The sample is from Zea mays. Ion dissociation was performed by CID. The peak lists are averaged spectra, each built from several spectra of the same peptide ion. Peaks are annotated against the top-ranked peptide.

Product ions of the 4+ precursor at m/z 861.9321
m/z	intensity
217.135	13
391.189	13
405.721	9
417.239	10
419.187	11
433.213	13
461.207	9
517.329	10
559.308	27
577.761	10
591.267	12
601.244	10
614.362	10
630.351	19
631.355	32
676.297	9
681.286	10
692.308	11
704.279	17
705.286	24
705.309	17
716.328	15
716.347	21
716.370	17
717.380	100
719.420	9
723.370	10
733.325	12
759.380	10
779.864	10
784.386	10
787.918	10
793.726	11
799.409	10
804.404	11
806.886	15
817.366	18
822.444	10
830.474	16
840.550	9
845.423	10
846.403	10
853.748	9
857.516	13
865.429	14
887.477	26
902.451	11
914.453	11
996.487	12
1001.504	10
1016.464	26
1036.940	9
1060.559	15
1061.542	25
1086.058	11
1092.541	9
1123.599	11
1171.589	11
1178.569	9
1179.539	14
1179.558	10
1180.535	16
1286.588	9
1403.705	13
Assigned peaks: 559.31 y5 | 630.35 y6 +A | 717.38 y7 +S | 830.47 y8 +I | 887.48 y9 +G | 914.45 y27+++ | 704.28 b6 | 817.37 b7 +L | 1016.46 b9 +AQ | 1179.54 b10 +Y | 217.14 a2 | 676.30 a6 | 391.19 QYV internal | 1180.54 b10 isotope
Best match: MLSDQELAQYVESLVQHTAAQGGTGISADAVVR (highly likely, 90%)
Molecular formula: C146H238N42O52S
Theoretical neutral mass: 3443.6991 Da
Bonds covered: 9 of 32
Residues whose order the peaks leave open: M1-E6, A8-Q9, V11-T24, D29-R33